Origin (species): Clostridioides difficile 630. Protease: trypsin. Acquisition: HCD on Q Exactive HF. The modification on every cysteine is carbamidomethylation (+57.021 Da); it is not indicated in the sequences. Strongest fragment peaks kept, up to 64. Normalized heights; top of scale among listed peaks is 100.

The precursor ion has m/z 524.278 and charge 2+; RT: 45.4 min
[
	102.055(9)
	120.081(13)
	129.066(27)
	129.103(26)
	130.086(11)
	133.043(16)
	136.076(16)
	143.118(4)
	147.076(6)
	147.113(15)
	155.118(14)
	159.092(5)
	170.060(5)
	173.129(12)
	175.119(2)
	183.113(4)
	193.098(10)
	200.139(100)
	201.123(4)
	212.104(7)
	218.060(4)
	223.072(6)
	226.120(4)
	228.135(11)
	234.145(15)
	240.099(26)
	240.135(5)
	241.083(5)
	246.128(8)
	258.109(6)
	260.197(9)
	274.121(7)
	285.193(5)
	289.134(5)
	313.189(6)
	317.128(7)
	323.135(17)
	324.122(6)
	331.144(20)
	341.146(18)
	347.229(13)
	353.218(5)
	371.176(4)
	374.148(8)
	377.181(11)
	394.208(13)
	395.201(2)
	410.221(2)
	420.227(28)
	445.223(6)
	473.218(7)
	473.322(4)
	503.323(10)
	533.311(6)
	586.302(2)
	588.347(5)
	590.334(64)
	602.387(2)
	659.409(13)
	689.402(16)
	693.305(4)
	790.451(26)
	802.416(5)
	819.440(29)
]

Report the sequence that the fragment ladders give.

The neutral mass is 1046.541 Da for the 2+ precursor at m/z 524.278.

y ions read from the C-terminal end; the starting point is water plus a proton (19.018):
y1 147.113: +128.095 = K
y2 260.197: +113.084 = L/I
y3 420.227: +160.030 = C(+57.02)
y4 533.311: +113.084 = L/I
y5 590.334: +57.023 = G
y6 689.402: +99.068 = V
y7 790.451: +101.049 = T
MH+ - last y ion: 257.10 = a gap, perhaps A + W, or C(+57.02) + P, or E + Q

Putting the steps together: (257.10 Da)TVGLCLK. This is not a full sequence. Any L could be I.

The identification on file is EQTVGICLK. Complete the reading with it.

257.10 = EQ (calculated 257.101)
The peptide's calculated mass is 1046.543 Da.

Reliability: near certain, 99%
Peaks accounted for:
  102.06 a1
  129.10 y1-H2O
  130.09 y1-NH3
  133.04 Imm-C(cam)
  147.11 y1
  240.10 b2-H2O
  241.08 b2-NH3
  258.11 b2
  260.20 y2
  331.14 internal GIC
  341.15 b3-H2O
  420.23 y3
  533.31 y4
  590.33 y5
  689.40 y6
  790.45 y7